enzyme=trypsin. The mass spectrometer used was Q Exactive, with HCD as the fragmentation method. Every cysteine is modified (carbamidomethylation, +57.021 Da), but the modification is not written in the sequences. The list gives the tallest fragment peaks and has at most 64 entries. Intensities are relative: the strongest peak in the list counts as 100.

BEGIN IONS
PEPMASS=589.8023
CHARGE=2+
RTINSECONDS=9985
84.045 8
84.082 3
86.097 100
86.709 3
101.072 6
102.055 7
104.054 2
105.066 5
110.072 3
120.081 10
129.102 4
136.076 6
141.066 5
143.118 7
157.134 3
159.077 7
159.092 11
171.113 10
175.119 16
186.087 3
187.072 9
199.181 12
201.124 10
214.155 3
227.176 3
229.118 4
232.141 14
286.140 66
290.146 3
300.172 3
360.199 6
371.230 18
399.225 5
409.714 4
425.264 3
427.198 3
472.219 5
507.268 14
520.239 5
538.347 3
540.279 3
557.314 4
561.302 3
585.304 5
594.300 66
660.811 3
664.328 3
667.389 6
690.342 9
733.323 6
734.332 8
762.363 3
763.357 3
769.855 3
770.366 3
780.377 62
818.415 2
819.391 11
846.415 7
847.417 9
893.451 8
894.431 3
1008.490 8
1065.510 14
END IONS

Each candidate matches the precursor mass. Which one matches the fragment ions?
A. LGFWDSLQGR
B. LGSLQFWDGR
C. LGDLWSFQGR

The peptide is LGDLWSFQGR (C). Number of matched b and y ions: 7 for A, 6 for B and 12 for C.

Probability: 0.99
Peak annotations: 84.045 imm Q-17; 86.097 imm L/I; 101.072 imm Q; 120.081 imm F; 143.118 a2; 159.092 imm W; 171.113 b2; 175.119 y1; 186.087 int(QG); 201.124 int(DL-28); 229.118 int(DL); 232.141 y2; 286.140 b3; 300.172 int(LW); 360.199 y3; 371.230 a4; 399.225 b4; 472.219 int(GDLW); 507.268 y4; 585.304 b5; 594.300 y5; 762.363 y6-18; 763.357 y6-17; 780.377 y6; 1008.490 y8; 1065.510 y9
Probable co-eluting peptide: AERFDNLVEGLTEDR, 3+, precursor 588.63. Ions: 290.146 y2; 520.239 y4; 690.342 y6; 733.323 b6; 846.415 b7